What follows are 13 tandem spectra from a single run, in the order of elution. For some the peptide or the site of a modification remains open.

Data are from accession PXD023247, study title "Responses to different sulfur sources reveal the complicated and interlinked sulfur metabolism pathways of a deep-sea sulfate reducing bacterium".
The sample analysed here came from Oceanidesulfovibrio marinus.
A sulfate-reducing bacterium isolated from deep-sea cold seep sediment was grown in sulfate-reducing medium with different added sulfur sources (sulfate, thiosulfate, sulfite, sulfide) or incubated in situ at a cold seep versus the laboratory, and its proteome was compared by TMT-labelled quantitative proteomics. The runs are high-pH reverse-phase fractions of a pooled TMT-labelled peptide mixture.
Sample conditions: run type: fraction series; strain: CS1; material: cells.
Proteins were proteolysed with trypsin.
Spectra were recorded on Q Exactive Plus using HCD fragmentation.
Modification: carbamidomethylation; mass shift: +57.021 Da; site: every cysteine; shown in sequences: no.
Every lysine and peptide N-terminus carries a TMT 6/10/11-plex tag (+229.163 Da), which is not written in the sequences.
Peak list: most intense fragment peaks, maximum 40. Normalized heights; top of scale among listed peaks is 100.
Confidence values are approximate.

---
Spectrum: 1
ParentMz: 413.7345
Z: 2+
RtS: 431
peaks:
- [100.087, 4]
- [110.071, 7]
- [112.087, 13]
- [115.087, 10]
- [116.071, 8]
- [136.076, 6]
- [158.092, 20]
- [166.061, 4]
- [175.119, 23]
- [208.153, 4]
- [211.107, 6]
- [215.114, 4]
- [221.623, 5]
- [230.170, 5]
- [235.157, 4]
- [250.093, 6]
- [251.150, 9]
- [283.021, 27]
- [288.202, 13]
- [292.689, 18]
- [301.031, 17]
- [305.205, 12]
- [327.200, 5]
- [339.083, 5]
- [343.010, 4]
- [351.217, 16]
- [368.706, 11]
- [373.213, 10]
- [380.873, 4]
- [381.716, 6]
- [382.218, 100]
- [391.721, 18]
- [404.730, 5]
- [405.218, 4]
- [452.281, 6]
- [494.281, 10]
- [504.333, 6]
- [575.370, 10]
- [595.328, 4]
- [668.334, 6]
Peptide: no peptide assigned

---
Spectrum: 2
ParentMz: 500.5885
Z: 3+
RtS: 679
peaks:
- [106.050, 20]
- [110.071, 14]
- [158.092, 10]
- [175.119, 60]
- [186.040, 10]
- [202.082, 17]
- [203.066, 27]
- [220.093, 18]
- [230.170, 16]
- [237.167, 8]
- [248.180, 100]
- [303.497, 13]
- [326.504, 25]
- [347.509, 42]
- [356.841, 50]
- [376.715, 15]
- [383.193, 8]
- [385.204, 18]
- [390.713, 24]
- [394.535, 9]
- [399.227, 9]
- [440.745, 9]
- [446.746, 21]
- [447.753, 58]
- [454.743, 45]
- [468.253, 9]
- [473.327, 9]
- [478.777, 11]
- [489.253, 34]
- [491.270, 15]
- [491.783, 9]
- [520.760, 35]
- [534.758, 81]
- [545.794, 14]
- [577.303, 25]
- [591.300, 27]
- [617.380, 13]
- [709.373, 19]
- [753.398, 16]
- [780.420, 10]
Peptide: no reliable match

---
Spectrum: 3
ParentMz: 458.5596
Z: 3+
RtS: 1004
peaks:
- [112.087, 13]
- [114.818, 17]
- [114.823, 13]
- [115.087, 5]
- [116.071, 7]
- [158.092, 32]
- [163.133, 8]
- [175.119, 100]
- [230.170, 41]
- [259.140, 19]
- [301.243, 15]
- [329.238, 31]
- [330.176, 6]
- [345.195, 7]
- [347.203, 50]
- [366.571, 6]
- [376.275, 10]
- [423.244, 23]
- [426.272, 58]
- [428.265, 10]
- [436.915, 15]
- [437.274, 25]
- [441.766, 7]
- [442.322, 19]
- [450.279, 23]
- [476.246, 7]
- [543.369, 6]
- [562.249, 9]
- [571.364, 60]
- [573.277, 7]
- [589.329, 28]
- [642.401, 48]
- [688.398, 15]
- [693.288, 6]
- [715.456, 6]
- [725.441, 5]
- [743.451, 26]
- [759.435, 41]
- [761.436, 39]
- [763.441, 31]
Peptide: CDGMASM(ox)K (85%)
Annotated peaks: whole tag = 230.170 | y1 = 376.275 | b3 = 562.249 | b4 = 693.288

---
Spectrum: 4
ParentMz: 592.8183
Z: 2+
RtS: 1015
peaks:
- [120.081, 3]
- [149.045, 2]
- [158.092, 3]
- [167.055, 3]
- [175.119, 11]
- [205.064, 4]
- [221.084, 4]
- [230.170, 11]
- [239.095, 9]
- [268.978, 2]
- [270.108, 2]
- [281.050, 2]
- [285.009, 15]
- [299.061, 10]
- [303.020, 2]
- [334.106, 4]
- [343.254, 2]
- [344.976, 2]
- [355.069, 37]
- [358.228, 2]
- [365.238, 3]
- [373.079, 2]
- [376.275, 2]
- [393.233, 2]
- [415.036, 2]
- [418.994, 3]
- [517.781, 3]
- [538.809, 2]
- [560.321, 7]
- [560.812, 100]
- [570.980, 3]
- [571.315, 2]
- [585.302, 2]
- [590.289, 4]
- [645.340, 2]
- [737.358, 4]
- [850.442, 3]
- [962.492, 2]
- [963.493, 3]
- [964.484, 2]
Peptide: YAAM(ox)SAGLR (30%)
Annotated peaks: y1-NH3 = 158.092 | y1 = 175.119 | whole tag = 230.170 | a1 = 365.238 | b1 = 393.233

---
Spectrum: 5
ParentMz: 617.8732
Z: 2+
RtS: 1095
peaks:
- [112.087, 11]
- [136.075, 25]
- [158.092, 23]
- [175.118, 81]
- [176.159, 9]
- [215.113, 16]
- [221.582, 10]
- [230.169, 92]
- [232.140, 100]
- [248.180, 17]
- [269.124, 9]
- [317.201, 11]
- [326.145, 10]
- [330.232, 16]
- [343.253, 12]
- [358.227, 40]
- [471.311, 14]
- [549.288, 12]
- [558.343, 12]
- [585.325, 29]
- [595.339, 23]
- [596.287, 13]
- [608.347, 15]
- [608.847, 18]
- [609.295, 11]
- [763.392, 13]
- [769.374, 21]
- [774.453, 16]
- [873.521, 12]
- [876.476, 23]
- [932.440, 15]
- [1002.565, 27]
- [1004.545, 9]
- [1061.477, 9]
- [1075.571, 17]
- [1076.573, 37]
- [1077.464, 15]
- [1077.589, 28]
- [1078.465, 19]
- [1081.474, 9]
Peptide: none found
Some peaks fit a peptide that may have been co-isolated: QLTTTVEGR [z=2] - y1 = 175.118 | y2 = 232.140 | b2 = 471.311 | y7 = 763.392 | b5 = 774.453 | b6 = 873.521 | y8 = 876.476 | b7 = 1002.565

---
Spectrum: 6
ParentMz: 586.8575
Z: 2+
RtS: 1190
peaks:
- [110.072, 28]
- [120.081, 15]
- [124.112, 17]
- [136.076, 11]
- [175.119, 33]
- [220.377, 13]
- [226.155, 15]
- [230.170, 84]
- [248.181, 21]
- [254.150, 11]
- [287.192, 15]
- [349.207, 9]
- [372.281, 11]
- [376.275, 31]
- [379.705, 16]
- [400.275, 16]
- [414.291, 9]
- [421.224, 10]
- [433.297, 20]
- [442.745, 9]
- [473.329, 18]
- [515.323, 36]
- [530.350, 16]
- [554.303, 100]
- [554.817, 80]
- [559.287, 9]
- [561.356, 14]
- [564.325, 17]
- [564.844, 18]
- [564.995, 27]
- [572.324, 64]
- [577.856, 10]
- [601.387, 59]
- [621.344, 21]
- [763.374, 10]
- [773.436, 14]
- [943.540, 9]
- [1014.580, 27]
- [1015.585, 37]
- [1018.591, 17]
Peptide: GLNEPGK (30%); alternatively GNLEPGK (25%)
Two adjacent residues could be the other way round.
Annotated peaks (best match): whole tag = 230.170 | b1 = 287.192 | a2 = 372.281 | y1 = 376.275 | b2 = 400.275 | y2 = 433.297 | y3 = 530.350 | parent-H2O²⁺ = 577.856 | y5 = 773.436

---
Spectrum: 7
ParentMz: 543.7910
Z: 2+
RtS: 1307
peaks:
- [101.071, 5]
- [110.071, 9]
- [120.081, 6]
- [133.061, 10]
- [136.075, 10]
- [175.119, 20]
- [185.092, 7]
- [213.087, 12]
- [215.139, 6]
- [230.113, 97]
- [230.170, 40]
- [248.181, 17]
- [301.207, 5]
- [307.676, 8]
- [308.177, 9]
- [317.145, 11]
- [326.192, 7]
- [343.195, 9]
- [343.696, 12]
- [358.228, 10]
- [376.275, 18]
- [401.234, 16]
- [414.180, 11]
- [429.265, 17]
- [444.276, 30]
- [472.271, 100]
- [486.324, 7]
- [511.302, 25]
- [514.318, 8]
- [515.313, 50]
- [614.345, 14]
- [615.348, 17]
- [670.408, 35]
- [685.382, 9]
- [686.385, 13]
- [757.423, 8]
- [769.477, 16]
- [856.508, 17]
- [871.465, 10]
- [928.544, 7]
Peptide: unknown

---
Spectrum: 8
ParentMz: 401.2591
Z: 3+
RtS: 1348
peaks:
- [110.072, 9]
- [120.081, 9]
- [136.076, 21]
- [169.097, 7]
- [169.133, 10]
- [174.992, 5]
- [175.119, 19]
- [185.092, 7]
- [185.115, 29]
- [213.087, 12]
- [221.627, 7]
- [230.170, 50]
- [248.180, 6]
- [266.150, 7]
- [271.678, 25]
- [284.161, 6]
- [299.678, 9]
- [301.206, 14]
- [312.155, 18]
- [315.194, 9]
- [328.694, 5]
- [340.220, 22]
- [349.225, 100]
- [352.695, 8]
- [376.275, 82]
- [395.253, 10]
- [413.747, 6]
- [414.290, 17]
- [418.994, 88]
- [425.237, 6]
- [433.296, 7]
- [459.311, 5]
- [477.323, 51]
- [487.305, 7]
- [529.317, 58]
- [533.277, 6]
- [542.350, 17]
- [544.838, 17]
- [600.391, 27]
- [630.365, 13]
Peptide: no confident match

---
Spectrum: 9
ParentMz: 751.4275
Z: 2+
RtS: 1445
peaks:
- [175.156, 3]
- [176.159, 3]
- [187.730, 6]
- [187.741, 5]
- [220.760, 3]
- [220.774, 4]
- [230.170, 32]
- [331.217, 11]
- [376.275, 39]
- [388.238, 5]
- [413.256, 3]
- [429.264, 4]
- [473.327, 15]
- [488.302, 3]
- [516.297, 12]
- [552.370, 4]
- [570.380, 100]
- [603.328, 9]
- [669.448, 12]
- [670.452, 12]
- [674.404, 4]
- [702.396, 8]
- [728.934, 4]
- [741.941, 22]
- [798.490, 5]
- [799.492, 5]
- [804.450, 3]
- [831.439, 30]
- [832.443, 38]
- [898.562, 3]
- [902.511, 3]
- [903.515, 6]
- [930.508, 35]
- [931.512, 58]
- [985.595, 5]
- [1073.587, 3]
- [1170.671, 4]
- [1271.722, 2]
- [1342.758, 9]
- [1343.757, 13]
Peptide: AQPEGMVSPK (30%)
Annotated peaks: whole tag = 230.170 | y1 = 376.275 | b2 = 429.264 | y2 = 473.327 | y8 = 1073.587
Probable co-eluting peptide: TGQSVEVPPK [z=2] - b2 = 388.238 | b3 = 516.297 | y3 = 570.380 | b4 = 603.328 | y4 = 669.448 | b5 = 702.396 | y5 = 798.490 | b6 = 831.439 | b7 = 930.508

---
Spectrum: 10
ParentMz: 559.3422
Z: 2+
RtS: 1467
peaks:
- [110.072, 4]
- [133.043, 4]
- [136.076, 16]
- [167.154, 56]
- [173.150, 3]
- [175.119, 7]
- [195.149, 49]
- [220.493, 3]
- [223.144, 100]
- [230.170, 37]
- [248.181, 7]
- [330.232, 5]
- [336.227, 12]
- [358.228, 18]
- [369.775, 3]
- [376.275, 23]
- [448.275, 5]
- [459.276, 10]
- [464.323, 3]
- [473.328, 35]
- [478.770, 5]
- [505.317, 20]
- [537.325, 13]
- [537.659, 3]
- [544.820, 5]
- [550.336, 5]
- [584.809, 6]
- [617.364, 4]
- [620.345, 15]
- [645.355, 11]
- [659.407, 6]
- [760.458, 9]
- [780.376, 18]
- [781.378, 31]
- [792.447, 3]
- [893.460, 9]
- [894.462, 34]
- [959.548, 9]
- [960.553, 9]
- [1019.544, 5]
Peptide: AGMVGPK (30%)
Annotated peaks: whole tag = 230.170 | a2 = 330.232 | b2 = 358.228 | y1 = 376.275 | y2 = 473.328 | parent-H2O²⁺ = 550.336 | a5 = 617.364 | b5 = 645.355 | y5 = 760.458

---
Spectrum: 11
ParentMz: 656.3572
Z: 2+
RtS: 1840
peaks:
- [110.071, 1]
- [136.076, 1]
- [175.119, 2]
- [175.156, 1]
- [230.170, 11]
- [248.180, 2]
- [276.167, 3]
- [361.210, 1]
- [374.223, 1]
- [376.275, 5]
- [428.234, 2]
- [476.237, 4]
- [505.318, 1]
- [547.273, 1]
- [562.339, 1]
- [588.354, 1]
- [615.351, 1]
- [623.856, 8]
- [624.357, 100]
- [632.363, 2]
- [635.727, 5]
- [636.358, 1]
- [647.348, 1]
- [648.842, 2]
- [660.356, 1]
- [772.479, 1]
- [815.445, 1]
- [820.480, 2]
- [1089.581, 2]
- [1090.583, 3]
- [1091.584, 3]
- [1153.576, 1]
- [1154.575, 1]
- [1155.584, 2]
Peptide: MDAIM(ox)EK (90%)
Annotated peaks: whole tag = 230.170 | b1 = 361.210 | y1 = 376.275 | b2 = 476.237 | y2 = 505.318 | b3 = 547.273 | y3-CH4SO = 588.354 | parent-CH4SO²⁺ = 624.357 | a4 = 632.363 | parent-H2O²⁺ = 647.348 | b4 = 660.356 | y5-CH4SO = 772.479

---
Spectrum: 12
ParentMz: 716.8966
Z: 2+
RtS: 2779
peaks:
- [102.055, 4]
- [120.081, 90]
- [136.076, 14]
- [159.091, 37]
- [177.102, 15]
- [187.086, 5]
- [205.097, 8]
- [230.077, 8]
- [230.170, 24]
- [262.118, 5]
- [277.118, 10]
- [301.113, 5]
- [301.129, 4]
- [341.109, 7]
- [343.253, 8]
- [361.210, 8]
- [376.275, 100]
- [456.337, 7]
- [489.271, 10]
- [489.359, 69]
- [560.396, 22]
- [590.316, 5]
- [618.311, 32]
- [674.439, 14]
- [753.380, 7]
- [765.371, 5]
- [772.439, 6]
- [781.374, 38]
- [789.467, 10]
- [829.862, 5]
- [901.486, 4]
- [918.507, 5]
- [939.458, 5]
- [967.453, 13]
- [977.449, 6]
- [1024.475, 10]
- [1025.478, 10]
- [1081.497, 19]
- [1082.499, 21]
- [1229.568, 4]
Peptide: LIPDASGMPFR (40%)
Annotated peaks: imm. F = 120.081 | whole tag = 230.170 | b1 = 343.253 | b2 = 456.337 | y7 = 765.371 | y9 = 977.449
Probable co-eluting peptide: MQEYWGGFEDNAIK [z=3] - y1 = 376.275 | b2 = 489.271 | y2 = 489.359 | y3 = 560.396 | b3 = 618.311 | y4 = 674.439 | b4 = 781.374 | y5 = 789.467 | y6 = 918.507 | b5 = 967.453 | b6 = 1024.475 | b7 = 1081.497

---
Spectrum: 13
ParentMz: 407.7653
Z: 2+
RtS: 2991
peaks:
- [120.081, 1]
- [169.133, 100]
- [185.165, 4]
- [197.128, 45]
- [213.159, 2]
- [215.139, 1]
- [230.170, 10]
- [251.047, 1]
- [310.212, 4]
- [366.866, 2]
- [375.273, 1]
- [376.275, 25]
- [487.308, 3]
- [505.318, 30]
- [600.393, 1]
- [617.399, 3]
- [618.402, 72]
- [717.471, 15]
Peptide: unidentified